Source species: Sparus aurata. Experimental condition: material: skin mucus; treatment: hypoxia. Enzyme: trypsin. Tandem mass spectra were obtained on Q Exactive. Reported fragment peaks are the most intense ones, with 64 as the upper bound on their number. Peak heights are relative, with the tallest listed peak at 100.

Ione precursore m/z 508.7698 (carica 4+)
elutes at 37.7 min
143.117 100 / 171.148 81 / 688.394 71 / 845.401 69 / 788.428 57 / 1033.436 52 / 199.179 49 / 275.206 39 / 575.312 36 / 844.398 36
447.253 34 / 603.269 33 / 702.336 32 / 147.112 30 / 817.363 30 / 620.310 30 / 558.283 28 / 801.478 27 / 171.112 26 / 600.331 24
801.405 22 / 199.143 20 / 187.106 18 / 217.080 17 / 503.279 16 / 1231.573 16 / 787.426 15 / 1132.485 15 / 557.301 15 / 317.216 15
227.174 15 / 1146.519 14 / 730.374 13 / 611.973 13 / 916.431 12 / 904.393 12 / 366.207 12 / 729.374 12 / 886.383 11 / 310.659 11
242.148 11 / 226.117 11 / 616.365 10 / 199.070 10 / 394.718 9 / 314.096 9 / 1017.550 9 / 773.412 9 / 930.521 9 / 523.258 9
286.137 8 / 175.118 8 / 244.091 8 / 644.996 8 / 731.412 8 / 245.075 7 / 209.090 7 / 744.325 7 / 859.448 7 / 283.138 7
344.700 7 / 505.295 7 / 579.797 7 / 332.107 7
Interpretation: VVSRTEEVDSEIIQGDKK - 0.98
Modifications: none; Precursor mass error: +0.8 ppm; Cleavages seen: 11 of 17; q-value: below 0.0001; Residues whose order the peaks leave open: S3-E7, V8-D9, G15-D16
Identified fragments: [(147.112, "y(1)"), (171.148, "a(2)"), (187.106, "y(3)-NH3²⁺"), (199.143, "b(2)"), (275.206, "y(2)"), (314.096, "internal-DSE-H2O"), (332.107, "internal-DSE"), (344.700, "y(6)²⁺"), (447.253, "y(4)"), (557.301, "y(5)-H2O"), (558.283, "y(5)-NH3"), (575.312, "y(5)"), (611.973, "y(16)³⁺"), (644.996, "y(17)³⁺"), (688.394, "y(6)"), (729.374, "b(13)²⁺"), (773.412, "a(7)"), (801.405, "b(7)"), (801.478, "y(7)"), (930.521, "y(8)"), (1017.550, "y(9)"), (1231.573, "b(11)")]